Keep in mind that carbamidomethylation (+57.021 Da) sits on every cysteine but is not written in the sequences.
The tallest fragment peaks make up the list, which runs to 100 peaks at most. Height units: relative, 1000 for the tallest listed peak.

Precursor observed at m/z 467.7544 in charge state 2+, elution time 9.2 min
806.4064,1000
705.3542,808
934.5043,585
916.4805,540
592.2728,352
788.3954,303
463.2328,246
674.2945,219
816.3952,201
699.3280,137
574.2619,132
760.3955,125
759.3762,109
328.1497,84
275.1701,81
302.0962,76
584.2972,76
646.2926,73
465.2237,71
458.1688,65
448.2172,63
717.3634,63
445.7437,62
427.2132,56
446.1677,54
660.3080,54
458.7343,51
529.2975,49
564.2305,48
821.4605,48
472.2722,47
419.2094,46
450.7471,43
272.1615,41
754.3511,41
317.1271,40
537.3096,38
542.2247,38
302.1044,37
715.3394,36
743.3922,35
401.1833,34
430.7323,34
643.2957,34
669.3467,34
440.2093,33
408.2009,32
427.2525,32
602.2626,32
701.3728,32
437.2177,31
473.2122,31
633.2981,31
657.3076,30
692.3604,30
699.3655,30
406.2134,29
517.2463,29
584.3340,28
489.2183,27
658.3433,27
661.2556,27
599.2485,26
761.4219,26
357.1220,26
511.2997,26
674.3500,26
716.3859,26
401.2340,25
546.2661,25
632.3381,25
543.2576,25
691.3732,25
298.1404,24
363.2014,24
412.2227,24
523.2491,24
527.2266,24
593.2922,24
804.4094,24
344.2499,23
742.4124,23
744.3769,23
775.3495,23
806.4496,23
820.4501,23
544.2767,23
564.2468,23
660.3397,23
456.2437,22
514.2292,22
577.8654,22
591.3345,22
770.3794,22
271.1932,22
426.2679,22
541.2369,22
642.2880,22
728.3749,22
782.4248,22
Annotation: 806.4064 y8; 705.3542 y7; 934.5043 prec; 592.2728 y6; 788.3954 b8; 463.2328 y5; 574.2619 y6-H2O; 760.3955 a8; 275.1701 y3; 717.3634 b7; 529.2975 b5; 472.2722 b4; 317.1271 int GMGA; 406.2134 y4; 632.3381 a6; 660.3397 b6; 770.3794 b8-H2O
Hits: {"KTLEGMGAK": "confident"}
Elemental formula: C39H71N11O13S; Calculated mass: 933.4954 Da; Explained intensity: 50%; Backbone bonds with an ion: 8 of 8; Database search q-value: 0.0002; Organism: Flavobacterium johnsoniae; Observed mass: 933.494 Da; Stretches of unproven order: none

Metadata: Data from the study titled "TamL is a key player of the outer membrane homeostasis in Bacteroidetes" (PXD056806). The sample was sourced from Flavobacterium johnsoniae. Outer membrane or OMV proteins digested by FASP with trypsin; nanoLC (C18 Aurora 25 cm, 60 min gradient) on timsTOF Pro with DDA-PASEF. Sample conditions: medium: CYE medium. The protease used was trypsin. Measurements were performed with timsTOF Pro as the instrument.